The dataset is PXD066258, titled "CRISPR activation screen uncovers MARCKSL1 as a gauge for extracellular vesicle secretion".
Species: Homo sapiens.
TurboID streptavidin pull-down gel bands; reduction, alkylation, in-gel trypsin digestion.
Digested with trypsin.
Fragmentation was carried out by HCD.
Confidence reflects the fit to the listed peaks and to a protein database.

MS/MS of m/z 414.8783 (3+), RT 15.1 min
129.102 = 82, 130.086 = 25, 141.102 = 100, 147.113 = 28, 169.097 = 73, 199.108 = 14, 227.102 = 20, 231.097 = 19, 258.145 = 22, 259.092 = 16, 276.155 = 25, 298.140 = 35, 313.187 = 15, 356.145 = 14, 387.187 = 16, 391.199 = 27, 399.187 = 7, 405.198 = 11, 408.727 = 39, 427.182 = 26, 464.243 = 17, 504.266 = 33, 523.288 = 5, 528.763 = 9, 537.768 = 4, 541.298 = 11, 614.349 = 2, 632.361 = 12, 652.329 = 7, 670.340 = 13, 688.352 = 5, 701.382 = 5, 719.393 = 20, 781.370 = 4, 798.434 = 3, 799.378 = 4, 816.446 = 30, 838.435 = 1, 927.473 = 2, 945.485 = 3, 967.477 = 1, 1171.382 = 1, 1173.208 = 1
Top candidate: [Delta:H(2)C(2)]-AAEEPSKVEEK (90%)
Neutral mass: 1241.613 Da
Order not shown by the fragments: A1-A2
Matched peaks:
141.102  a2
129.102  y1-H2O
169.097  b2
408.727  y7++
298.140  b3
504.266  y4
816.446  y7
147.113  y1
427.182  b4
130.086  y1-NH3
276.155  y2
258.145  y2-H2O
227.102  internal EP
719.393  y6
231.097  internal EE-CO
464.243  y8-H2O++
387.187  y3-H2O
259.092  internal EE
313.187  internal PSK
199.108  internal EP-CO
356.145  internal EEP
670.340  internal PSKVEE
632.361  y5
405.198  y3
541.298  internal PSKVE
528.763  y9-H2O++
399.187  a4
701.382  y6-H2O
537.768  y9++
945.485  y8
798.434  y7-H2O
614.349  y5-H2O
927.473  y8-H2O
967.477  b9
838.435  b8